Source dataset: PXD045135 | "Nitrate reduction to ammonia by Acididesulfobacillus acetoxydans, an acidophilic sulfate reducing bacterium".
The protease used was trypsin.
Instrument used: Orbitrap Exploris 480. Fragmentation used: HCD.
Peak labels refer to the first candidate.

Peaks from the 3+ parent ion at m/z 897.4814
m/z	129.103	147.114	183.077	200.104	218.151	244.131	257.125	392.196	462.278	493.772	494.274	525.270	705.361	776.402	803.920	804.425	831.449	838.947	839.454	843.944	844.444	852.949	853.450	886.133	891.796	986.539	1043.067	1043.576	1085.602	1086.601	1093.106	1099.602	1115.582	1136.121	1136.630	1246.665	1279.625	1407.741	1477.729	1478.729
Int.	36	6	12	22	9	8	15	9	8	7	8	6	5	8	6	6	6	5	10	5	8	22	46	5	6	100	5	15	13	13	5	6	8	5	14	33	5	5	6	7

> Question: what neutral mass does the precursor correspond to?
Mass (neutral) 2689.422 Da, computed as (m/z − 1.00728) × 3.

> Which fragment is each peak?
147.114: y1, 218.151: y2, 462.278: y4, 705.361: y6, 776.402: y7, 986.539: y9, 493.772: y9^2+, 1085.602: y10, 1043.067: y19^2+, 1136.121: y21^2+, 200.104: b2, 257.125: b3, 1477.729: b14, 852.949: b16^2+, 129.103: y1-H2O, 183.077: b2-NH3, 1086.601: b11-H2O, 843.944: b16-H2O^2+, 844.444: b16-NH3^2+, 891.796: parent-NH3^3+, 244.131: internal DK, 525.270: internal PLAQD, 494.274: y9^2+ isotope, 1478.729: b14 isotope

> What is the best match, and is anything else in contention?
AQGYSVGKSLLEEDKVPLAQDLMAK (secure, 99%)

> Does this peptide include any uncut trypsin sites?
Yes: after K8 and K15 (2 in all).